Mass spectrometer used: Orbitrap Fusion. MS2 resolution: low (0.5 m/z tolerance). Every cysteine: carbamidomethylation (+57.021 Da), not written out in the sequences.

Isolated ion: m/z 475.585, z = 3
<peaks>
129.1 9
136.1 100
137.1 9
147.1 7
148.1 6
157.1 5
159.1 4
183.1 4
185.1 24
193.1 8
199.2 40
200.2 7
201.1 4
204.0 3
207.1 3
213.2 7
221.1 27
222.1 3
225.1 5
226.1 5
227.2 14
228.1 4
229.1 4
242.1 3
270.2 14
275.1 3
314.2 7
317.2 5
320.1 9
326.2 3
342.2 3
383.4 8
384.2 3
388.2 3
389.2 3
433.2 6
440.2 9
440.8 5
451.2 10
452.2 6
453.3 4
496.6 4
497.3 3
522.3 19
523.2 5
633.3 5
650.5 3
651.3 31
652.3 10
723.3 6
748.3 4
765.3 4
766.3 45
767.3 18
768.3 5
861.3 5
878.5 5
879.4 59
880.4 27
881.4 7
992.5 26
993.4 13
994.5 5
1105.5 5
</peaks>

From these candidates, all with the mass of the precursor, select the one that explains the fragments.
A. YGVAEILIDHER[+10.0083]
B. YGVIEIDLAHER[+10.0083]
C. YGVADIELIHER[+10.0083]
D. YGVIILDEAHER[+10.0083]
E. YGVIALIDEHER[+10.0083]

D; YGVIILDEAHER[+10.0083]. Matching b and y ions: 9 for A, 11 for B, 9 for C, 17 for D and 10 for E.

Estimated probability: 99%
Annotation: 136.1 imm(Y); 879.4 y7; 766.3 y6; 651.3 y5; 880.4 y7 M+1; 221.1 b2; 992.5 y8; 185.1 y1; 522.3 y4; 767.3 y6 M+1; 993.4 y8 M+1; 451.2 y3; 652.3 y5 M+1; 320.1 b3; 440.2 y7 2+; 193.1 a2; 314.2 y2; 633.3 y5-H2O; 226.1 y3 2+; 523.2 y4 M+1; 1105.5 y9; 748.3 y6-H2O